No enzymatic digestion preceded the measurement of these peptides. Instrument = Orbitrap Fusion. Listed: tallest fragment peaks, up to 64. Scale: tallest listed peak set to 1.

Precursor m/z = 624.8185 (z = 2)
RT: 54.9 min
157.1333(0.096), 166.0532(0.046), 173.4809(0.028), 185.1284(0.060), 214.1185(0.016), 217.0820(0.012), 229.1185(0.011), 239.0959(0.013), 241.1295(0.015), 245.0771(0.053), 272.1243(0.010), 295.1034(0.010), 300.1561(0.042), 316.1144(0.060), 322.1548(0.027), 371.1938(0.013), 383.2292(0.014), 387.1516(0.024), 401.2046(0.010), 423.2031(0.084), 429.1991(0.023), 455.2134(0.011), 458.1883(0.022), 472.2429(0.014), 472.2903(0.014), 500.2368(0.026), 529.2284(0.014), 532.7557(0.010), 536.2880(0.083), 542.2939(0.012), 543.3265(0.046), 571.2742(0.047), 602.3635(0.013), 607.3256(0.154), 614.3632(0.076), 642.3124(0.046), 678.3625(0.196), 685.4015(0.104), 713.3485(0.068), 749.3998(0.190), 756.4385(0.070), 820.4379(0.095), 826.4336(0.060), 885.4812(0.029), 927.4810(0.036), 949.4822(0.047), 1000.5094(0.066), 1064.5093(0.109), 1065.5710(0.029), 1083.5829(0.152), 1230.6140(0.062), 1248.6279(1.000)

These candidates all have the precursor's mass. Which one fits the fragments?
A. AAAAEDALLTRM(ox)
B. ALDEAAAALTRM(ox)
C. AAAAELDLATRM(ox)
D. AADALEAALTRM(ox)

Best fit: B
Ion types: b and y; matched: 11 for A, 22 for B, 10 for C and 13 for D.

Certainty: very strong, 99%
Identified fragments: 1248.6279 [precursor], 678.3625 [y6], 749.3998 [y7], 607.3256 [y5], 1083.5829 [b11], 1064.5093 [y10], 685.4015 [y7-CH4SO], 157.1333 [a2], 820.4379 [y8], 423.2031 [y3], 536.2880 [y4], 614.3632 [y6-CH4SO], 756.4385 [y8-CH4SO], 713.3485 [b8], 1000.5094 [y10-CH4SO], 826.4336 [b9], 185.1284 [b2], 316.1144 [internal-DEA], 245.0771 [internal-DE], 571.2742 [b6], 949.4822 [y9], 543.3265 [y5-CH4SO], 642.3124 [b7], 166.0532 [y1], 300.1561 [b3], 927.4810 [b10], 885.4812 [y9-CH4SO], 1065.5710 [b11-H2O], 322.1548 [y2], 500.2368 [b5], 387.1516 [internal-DEAA], 429.1991 [b4], 214.1185 [internal-AAA], 472.2903 [y4-CH4SO], 472.2429 [a5], 217.0820 [internal-DE-CO], 542.2939 [b11++], 229.1185 [internal-LD], 532.7557 [y10++], 401.2046 [a4], 272.1243 [internal-EAA]